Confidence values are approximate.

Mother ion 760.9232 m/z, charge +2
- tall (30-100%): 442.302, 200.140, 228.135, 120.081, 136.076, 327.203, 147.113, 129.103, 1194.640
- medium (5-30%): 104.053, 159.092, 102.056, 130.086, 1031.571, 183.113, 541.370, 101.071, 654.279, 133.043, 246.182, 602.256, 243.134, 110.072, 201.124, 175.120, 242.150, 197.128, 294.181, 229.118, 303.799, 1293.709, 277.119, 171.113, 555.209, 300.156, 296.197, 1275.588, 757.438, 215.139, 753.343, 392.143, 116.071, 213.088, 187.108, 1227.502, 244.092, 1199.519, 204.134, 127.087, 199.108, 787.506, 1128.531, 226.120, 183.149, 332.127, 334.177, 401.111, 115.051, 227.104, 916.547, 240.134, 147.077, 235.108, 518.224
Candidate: NLVYDEFVVPVVK (confident, 99%)
Molecular formula: C73H113N15O20; Monoisotopic mass: 1519.8286 Da; Precursor error: +2.1 ppm; Explained intensity: 59%; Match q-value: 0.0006; Measured neutral mass: 1519.832 Da; Residues the ladder does not order: N1-L2, F7-V8, P10-V11
Explained peaks:
| m/z | ion |
|---|---|
| 147.113 | y1 |
| 246.182 | y2 |
| 442.302 | y4 |
| 541.370 | y5 |
| 787.506 | y7 |
| 916.547 | y8 |
| 1031.571 | y9 |
| 1194.640 | y10 |
| 1293.709 | y11 |
| 228.135 | b2 |
| 327.203 | b3 |
| 129.103 | y1-H2O |
| 130.086 | y1-NH3 |
| 200.140 | a2 |
| 197.128 | int(VP) |
| 277.119 | int(EF) |
| 296.197 | int(VVP) |
| 392.143 | int(DEF) |
| 555.209 | int(YDEF) |
| 102.056 | imm(E) |
| 120.081 | imm(F) |
| 136.076 | imm(Y) |

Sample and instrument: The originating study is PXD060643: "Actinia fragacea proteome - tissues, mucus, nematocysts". The analysed material came from Actinia fragacea. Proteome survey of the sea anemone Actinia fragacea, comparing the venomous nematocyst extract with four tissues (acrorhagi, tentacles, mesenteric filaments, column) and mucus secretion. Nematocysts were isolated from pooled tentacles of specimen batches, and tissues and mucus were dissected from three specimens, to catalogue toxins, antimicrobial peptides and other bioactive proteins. Experimental condition: extract: SDT buffer protein extract, trypsin digest. The protease here was trypsin. Note that the data were acquired on Q Exactive HF with HCD fragmentation.